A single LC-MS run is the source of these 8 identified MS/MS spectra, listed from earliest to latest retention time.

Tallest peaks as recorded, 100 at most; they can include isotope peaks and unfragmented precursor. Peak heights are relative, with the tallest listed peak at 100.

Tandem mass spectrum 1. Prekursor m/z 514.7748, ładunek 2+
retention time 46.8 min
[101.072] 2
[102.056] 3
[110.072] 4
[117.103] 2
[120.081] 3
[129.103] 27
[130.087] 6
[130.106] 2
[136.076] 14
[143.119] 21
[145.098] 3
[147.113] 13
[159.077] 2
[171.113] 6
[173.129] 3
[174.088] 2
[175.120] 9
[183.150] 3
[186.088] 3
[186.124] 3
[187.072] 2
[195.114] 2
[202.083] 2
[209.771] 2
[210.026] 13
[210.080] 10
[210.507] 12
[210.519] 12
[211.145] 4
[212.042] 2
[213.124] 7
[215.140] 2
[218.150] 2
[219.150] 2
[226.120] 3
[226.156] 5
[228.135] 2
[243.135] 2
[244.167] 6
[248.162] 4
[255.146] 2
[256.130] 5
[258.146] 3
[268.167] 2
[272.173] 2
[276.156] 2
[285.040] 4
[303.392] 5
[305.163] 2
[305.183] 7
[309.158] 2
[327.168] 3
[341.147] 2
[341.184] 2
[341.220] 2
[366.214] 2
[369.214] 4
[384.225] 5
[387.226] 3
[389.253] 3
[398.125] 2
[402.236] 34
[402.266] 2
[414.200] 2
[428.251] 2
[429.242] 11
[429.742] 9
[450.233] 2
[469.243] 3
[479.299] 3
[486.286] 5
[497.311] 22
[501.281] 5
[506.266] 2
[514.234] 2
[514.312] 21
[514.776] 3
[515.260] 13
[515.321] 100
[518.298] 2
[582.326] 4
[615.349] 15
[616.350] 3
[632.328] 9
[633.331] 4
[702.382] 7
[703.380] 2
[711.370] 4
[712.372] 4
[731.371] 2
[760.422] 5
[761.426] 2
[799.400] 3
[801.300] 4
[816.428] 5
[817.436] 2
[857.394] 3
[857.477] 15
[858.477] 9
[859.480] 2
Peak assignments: 147.113 y1 +K, 389.253 y3 +NK, 518.298 y4 +E, 615.349 y5 +P, 702.382 y6 +S, 816.428 y7 +N, 213.124 b2 +[Formyl]-LA, 327.168 b3 +N, 414.200 b4 +S, 129.103 y1-H2O, 130.087 y1-NH3, 799.400 y7-NH3, 195.114 b2-H2O, 309.158 b3-H2O, 506.266 precursor-NH3²⁺, 514.776 precursor²⁺, 102.056 imm(E), 130.106 y1-H2O+i, 616.350 y5+i, 703.380 y6+i, 817.436 y7+i
Interpretation: [Formyl]-LANSPENKK
P(correct): 0.85

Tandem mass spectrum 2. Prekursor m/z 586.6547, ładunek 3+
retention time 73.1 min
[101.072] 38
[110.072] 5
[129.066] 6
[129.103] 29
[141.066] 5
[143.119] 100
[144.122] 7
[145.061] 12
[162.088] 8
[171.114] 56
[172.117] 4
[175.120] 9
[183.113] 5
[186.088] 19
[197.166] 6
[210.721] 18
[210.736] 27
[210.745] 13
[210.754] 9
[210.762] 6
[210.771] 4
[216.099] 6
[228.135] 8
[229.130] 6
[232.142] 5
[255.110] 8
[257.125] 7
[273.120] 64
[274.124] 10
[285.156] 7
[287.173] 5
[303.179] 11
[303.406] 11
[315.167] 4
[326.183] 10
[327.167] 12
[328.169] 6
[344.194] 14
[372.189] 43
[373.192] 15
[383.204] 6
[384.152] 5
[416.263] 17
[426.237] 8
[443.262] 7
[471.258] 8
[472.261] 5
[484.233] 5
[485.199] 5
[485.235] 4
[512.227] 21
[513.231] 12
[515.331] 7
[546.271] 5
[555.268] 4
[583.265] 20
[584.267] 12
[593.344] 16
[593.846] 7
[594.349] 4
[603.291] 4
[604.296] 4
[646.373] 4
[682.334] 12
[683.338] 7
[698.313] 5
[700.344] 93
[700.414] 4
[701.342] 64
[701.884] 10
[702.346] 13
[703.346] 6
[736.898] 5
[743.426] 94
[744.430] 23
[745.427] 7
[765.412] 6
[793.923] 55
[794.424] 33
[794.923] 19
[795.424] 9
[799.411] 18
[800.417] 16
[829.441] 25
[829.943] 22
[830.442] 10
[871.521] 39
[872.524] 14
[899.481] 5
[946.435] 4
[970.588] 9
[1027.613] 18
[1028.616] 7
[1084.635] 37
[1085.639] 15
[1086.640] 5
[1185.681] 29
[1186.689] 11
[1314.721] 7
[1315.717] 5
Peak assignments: 175.120 y1 +R, 232.142 y2 +G, 303.179 y3 +A, 416.263 y4 +I, 515.331 y5 +V, 646.373 y6 +M, 743.426 y7 +P, 871.521 y8 +K, 970.588 y9 +V, 1027.613 y10 +G, 1084.635 y11 +G, 1185.681 y12 +T, 593.344 y12²⁺, 1314.721 y13 +E, 736.898 y15²⁺ +AS, 765.412 y16²⁺ +G, 793.923 y17²⁺ +G, 829.441 y18²⁺ +A, 171.114 b2 +VA, 228.135 b3 +G, 285.156 b4 +G, 143.119 a2, 101.072 internal-AG-CO, 129.066 internal-AG, 186.088 internal-AGG, 216.099 internal-GAS, 257.125 internal-AGGA, 273.120 internal-GGAS, 315.167 internal-TGGV, 328.169 internal-PMV, 144.122 a2+i, 172.117 b2+i, 274.124 internal-GGAS+i, 593.846 y12²⁺+i, 594.349 y12²⁺+2i, 744.430 y7+i, 745.427 y7+2i, 794.424 y17²⁺+i, 794.923 y17²⁺+2i, 795.424 y17²⁺+3i, 829.943 y18²⁺+i, 830.442 y18²⁺+2i, 872.524 y8+i, 1028.616 y10+i, 1085.639 y11+i, 1086.640 y11+2i, 1186.689 y12+i, 1315.717 y13+i
Interpretation: VAGGASETGGVKPMVIAGR as its M+1 isotope
P(correct): 0.99

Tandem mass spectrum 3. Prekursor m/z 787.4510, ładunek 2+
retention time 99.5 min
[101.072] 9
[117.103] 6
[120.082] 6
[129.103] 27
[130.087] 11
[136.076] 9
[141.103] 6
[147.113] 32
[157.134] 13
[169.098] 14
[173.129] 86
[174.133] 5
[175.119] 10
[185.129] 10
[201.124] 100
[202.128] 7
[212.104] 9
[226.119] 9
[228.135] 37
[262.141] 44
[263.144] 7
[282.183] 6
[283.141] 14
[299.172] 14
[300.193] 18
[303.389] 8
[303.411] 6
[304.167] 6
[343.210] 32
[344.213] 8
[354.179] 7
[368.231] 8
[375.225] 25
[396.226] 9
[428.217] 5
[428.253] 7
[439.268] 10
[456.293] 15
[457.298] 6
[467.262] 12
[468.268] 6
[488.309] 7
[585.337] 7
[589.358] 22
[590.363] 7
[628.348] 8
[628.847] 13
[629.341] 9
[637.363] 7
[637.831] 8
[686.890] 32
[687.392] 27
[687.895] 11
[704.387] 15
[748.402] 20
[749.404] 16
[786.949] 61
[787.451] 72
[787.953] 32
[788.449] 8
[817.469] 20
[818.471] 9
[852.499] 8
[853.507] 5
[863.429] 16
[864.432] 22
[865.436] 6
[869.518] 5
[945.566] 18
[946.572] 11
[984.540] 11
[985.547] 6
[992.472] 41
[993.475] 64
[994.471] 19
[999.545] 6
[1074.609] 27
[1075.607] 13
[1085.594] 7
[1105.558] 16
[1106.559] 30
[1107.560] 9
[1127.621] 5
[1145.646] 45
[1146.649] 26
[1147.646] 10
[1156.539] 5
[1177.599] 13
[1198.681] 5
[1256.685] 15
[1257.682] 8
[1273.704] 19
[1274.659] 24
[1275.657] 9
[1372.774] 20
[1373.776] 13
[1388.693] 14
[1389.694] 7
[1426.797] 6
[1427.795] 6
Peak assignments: 147.113 y1 +K, 262.141 y2 +D, 375.225 y3 +L, 488.309 y4 +L, 589.358 y5 +T, 704.387 y6 +D, 817.469 y7 +L, 945.566 y8 +K, 1074.609 y9 +E, 1145.646 y10 +A, 1273.704 y11 +Q, 1372.774 y12 +V, 686.890 y12²⁺, 201.124 b2 +TV, 300.193 b3 +V, 428.253 b4 +Q, 869.518 b8, 984.540 b9 +D, 1085.594 b10 +T, 1198.681 b11 +L, 1426.797 b13 +LD, 129.103 y1-H2O, 130.087 y1-NH3, 1256.685 y11-NH3, 628.348 y11-H2O²⁺, 628.847 y11-NH3²⁺, 282.183 b3-H2O, 173.129 a2, 786.949 precursor²⁺, 228.135 internal-VQ, 299.172 internal-VQA, 428.217 internal-VQAE, 101.072 imm(Q), 174.133 a2+i, 202.128 b2+i, 263.144 y2+i, 590.363 y5+i, 687.392 y12²⁺+i, 687.895 y12²⁺+2i, 787.451 precursor²⁺+i, 787.953 precursor²⁺+2i, 788.449 precursor²⁺+3i, 818.471 y7+i, 946.572 y8+i, 985.547 b9+i, 1075.607 y9+i, 1146.649 y10+i, 1147.646 y10+2i, 1257.682 y11-NH3+i, 1373.776 y12+i, 1427.795 b13+i
Interpretation: TVVQAEKLDTLLDK as its M+1 isotope
P(correct): 0.99

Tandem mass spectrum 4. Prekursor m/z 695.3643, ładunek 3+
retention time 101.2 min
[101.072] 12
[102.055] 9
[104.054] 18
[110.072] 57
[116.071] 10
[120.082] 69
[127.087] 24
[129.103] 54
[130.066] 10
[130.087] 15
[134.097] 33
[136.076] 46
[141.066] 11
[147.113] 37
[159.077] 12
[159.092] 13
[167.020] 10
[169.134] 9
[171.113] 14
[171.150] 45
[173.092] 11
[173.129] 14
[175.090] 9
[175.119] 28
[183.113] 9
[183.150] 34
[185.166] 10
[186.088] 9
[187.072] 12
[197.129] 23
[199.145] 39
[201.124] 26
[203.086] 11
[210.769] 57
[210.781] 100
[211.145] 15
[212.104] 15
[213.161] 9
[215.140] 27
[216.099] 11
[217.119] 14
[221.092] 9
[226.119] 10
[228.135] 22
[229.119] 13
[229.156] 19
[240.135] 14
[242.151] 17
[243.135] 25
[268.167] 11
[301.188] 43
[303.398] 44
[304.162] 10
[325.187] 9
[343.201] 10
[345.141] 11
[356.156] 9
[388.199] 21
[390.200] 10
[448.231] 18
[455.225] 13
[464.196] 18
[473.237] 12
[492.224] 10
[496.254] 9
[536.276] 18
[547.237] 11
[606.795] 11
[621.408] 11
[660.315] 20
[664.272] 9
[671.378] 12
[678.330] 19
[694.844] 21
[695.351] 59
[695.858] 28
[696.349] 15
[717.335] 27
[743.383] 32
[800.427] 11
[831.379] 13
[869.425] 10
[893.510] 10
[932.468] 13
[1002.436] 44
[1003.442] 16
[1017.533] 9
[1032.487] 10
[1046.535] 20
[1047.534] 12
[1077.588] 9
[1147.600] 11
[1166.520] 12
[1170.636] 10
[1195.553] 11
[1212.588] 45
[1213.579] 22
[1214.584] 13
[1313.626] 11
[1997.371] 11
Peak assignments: 175.119 y1 +R, 448.231 y3 +SW, 660.315 y5 +PD, 717.335 y6 +G, 831.379 y7 +N, 1002.436 y9 +GN, 1212.588 y11 +PL, 606.795 y11²⁺, 1313.626 y12 +T, 199.145 b2 +VV, 671.378 b8, 1195.553 y11-NH3, 171.150 a2, 159.092 imm(W), 1003.442 y9+i
Interpretation: VVVTGSGAVTPLGNNGPDSWR as its M+1 isotope
P(correct): 0.99

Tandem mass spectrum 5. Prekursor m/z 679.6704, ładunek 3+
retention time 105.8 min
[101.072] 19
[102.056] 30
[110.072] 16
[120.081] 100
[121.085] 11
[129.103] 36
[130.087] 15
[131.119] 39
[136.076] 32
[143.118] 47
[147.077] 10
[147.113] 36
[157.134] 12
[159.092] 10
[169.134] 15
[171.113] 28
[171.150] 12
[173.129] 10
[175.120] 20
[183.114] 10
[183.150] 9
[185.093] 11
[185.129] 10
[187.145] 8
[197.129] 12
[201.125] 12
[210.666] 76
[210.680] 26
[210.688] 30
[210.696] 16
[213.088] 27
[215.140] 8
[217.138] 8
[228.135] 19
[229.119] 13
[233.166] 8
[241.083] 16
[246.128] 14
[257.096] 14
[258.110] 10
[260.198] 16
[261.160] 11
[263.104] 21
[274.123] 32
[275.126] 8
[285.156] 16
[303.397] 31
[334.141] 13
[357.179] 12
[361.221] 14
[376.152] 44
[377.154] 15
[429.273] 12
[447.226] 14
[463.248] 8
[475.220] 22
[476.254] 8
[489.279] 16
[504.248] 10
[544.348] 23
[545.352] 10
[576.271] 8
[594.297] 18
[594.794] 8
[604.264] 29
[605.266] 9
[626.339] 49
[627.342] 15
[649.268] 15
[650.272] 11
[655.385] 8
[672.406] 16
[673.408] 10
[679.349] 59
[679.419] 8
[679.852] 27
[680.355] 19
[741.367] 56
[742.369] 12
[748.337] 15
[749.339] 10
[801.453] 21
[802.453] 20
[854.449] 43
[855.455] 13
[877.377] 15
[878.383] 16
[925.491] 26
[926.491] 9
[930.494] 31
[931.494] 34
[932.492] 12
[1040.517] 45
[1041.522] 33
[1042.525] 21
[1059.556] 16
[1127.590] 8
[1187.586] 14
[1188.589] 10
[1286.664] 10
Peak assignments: 147.113 y1 +K, 260.198 y2 +L, 187.145 y3²⁺ +L, 544.348 y5 +GN, 672.406 y6 +Q, 801.453 y7 +E, 930.494 y8 +E, 1286.664 y11 +EVQ, 274.123 b2 +LC[Carbamidomethyl], 649.268 b5 +PDY, 748.337 b6 +V, 877.377 b7 +E, 129.103 y1-H2O, 130.087 y1-NH3, 655.385 y6-NH3, 246.128 a2, 285.156 internal-GNL, 357.179 internal-EVQ, 376.152 internal-PDY, 475.220 internal-PDYV, 604.264 internal-PDYVE, 101.072 imm(Q), 102.056 imm(E), 136.076 imm(Y), 275.126 b2+i, 377.154 internal-PDY+i, 545.352 y5+i, 605.266 internal-PDYVE+i, 650.272 b5+i, 673.408 y6+i, 749.339 b6+i, 802.453 y7+i, 878.383 b7+i, 931.494 y8+i, 932.492 y8+2i
Interpretation: LC[Carbamidomethyl]PDYVEVQEEQGNLLK as its M+3 isotope
P(correct): 0.99

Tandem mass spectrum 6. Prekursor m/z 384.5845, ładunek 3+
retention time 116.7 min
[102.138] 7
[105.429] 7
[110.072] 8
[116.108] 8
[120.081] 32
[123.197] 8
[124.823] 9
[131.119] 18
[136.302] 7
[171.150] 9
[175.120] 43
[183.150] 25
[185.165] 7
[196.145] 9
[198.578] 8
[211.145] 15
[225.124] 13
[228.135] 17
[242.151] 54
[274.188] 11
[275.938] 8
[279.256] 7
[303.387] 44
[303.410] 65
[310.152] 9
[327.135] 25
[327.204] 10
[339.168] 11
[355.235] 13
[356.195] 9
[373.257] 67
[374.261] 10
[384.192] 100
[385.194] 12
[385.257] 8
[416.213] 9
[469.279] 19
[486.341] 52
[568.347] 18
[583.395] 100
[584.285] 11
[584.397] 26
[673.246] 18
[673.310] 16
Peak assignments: 175.120 y1 +R, 274.188 y2 +V, 373.257 y3 +V, 486.341 y4 +L, 583.395 y5 +P, 242.151 b2 +LQ, 355.235 b3 +L, 469.279 b4 +N, 568.347 b5 +V, 225.124 b2-NH3, 183.150 internal-PL-CO, 211.145 internal-PL, 228.135 internal-LN, 327.204 internal-LNV, 356.195 internal-QLN, 374.261 y3+i, 584.397 y5+i
Interpretation: LQLNVPLVVR as its M+1 isotope
P(correct): 0.99

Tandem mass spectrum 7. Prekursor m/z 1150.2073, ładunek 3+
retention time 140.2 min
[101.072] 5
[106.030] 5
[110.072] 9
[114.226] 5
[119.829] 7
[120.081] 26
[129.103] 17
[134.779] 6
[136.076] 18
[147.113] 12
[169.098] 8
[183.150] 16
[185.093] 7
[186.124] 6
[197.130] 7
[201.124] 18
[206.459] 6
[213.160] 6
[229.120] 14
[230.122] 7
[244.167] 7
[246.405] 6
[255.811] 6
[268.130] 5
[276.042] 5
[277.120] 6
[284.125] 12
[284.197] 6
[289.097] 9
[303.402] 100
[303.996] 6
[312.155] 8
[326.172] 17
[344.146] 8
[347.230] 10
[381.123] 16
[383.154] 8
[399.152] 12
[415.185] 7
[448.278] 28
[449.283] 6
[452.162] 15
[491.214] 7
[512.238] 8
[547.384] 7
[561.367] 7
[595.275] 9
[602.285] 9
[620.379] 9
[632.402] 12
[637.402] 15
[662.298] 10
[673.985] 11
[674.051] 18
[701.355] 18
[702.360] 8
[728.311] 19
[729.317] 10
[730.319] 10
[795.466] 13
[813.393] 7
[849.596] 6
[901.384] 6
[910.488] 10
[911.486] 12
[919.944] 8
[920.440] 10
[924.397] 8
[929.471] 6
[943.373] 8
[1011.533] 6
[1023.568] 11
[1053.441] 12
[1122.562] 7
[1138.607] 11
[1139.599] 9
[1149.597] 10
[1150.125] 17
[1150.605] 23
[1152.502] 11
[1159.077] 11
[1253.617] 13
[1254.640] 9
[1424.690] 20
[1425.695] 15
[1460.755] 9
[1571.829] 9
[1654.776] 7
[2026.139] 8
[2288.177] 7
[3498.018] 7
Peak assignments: 147.113 y1 +K, 347.230 y3 +SI, 448.278 y4 +T, 561.367 y5 +I, 632.402 y6 +A, 795.466 y7 +Y, 910.488 y8 +D, 1023.568 y9 +L, 1138.607 y10 +D, 1253.617 y11 +D, 1424.690 y13 +GN, 1654.776 y15 +TE, 919.944 y17²⁺ +PS, 381.123 b3 +YC[Carbamidomethyl]G, 452.162 b4 +A, 662.298 b6 +PI, 924.397 b8 +DF, 1053.441 b9 +E, 1152.502 b10 +V, 129.103 y1-H2O, 289.097 internal-C[Carbamidomethyl]GA, 326.172 internal-PID, 344.146 internal-DID, 415.185 internal-PSTE, 491.214 internal-DFEV, 602.285 internal-PIDFE, 701.355 internal-PIDFEV, 120.081 imm(F), 136.076 imm(Y), 449.283 y4+i, 702.360 internal-PIDFEV+i, 911.486 y8+i, 920.440 y17²⁺+i, 1425.695 y13+i
Interpretation: YC[Carbamidomethyl]GAPIDFEVIDIDPSTEGNDDLDYAITSIK as its M+2 isotope
P(correct): 0.99

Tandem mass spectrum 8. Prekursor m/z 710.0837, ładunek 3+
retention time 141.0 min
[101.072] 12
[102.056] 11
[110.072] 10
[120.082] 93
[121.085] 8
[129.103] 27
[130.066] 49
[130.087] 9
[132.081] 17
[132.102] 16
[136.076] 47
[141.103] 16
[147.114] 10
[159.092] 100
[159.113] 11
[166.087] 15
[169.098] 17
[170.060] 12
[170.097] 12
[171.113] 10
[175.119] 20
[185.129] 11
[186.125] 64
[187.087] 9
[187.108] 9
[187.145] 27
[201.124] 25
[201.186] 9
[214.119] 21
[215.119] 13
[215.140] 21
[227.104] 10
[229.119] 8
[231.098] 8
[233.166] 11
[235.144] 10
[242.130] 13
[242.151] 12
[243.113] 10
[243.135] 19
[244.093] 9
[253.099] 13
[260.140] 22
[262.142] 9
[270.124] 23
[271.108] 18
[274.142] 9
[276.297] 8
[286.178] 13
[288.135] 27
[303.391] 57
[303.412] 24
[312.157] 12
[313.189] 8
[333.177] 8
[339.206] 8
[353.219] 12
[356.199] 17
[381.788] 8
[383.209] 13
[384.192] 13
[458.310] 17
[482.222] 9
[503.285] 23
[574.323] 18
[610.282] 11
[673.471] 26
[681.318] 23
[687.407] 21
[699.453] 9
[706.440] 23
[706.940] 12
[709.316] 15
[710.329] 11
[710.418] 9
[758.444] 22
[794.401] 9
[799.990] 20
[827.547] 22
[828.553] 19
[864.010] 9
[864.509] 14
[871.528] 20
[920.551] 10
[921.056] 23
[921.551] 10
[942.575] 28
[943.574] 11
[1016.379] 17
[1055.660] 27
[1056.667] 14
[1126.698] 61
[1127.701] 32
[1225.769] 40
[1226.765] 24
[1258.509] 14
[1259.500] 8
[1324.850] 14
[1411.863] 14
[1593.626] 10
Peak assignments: 175.119 y1 +R, 458.310 y4 +GLL, 699.453 y6 +QL, 827.547 y7 +K, 942.575 y8 +D, 1055.660 y9 +L, 1126.698 y10 +A, 1225.769 y11 +V, 1411.863 y13 +SV, 706.440 y13²⁺, 864.010 y16²⁺ +ESV, 920.551 y17²⁺ +L, 288.135 b2 +WT, 270.124 b2-H2O, 383.209 b3-H2O, 260.140 a2, 274.142 internal-SVS, 286.178 internal-VSV, 101.072 imm(Q), 102.056 imm(E), 159.092 imm(W), 706.940 y13²⁺+i, 828.553 y7+i, 864.509 y16²⁺+i, 921.056 y17²⁺+i, 921.551 y17²⁺+2i, 943.574 y8+i, 1056.667 y9+i, 1127.701 y10+i, 1226.765 y11+i
Interpretation: WTLESVSVVALDKQLGLLR as its M+1 isotope
P(correct): 0.99

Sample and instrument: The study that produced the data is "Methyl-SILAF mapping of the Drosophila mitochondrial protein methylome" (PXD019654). The origin of the sample is Drosophila melanogaster. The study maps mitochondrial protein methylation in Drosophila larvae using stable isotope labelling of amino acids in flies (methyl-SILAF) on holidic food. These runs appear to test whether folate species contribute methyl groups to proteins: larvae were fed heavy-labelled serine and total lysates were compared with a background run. The protease here was trypsin. The fragments were produced by HCD.